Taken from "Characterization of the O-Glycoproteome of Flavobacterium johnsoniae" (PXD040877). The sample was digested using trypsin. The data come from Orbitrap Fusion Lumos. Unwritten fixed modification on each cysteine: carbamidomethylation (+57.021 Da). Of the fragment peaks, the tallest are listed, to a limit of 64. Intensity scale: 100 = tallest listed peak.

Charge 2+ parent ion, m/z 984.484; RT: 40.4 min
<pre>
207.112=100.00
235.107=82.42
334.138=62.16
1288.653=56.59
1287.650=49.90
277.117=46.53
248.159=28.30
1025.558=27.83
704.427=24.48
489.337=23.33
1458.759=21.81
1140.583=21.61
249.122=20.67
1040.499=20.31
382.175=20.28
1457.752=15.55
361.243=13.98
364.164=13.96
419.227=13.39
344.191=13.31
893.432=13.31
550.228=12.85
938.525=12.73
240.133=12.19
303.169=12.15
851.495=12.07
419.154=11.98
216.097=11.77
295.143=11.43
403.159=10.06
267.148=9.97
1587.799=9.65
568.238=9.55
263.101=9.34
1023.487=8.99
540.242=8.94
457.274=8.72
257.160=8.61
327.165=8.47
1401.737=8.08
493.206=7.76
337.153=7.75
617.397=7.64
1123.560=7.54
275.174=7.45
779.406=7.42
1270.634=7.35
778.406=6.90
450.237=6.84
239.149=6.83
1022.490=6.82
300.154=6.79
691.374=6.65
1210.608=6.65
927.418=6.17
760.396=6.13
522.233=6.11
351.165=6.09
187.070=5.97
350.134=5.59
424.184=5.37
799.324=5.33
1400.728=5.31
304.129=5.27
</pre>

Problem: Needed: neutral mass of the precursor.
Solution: 1966.953 Da, which is the difference m/z − 1.00728 multiplied by 2.

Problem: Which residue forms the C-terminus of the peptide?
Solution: K (lysine).

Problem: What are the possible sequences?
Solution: SFFEGIFDSSFSQKITK - high, 99%

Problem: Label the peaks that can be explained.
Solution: 187.070 = internal-EG, 207.112 = a2, 216.097 = internal-SQ, 235.107 = b2, 248.159 = y2, 249.122 = internal-FE-CO, 257.160 = internal-QK, 263.101 = internal-FD, 267.148 = internal-FF-CO, 277.117 = internal-FE, 295.143 = internal-FF, 300.154 = internal-EGI, 334.138 = internal-FEG, 344.191 = internal-SQK, 350.134 = internal-FDS, 361.243 = y3, 364.164 = b3-H2O, 382.175 = b3, 424.184 = internal-FFE, 457.274 = internal-SQKI, 489.337 = y4, 493.206 = b4-H2O, 540.242 = a5, 550.228 = b5-H2O, 568.238 = b5, 617.397 = y5, 704.427 = y6, 851.495 = y7, 938.525 = y8, 1025.558 = y9, 1123.560 = y10-NH3, 1140.583 = y10, 1270.634 = y11-NH3, 1287.650 = y11, 1288.653 = y11 13C, 1400.728 = y12, 1401.737 = y12 13C, 1457.752 = y13, 1458.759 = y13 13C

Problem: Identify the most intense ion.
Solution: For m/z 207.112, the assignment is a2: the first 2 residues (SF), charge 1+, minus CO.